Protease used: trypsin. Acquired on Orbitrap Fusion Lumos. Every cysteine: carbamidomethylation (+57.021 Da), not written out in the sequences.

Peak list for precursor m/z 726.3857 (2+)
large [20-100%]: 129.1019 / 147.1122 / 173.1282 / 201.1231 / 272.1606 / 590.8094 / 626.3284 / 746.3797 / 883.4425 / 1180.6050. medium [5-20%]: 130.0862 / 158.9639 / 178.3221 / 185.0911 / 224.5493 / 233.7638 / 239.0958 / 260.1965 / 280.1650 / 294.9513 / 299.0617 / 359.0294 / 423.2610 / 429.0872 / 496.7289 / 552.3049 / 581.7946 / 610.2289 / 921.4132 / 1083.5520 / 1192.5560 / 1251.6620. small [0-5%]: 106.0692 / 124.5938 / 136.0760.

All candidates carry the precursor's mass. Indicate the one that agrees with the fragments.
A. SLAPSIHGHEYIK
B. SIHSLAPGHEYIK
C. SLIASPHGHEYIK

The answer is SLAPSIHGHEYIK, option A. Matched b and y ions: 14 for A, 9 for B and 10 for C.

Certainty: firm, 99%
Assignments:
y1-18	129.1019
y1-17	130.0862
Imm-Y	136.0760
y1	147.1122
a2	173.1282
internal-PS	185.0911
b2	201.1231
y2	260.1965
b3	272.1606
y3	423.2610
y4	552.3049
y10-18^2+	581.7946
y10^2+	590.8094
y11^2+	626.3284
y6	746.3797
y7	883.4425
y9	1083.5520
y10	1180.6050
b11	1192.5560
y11	1251.6620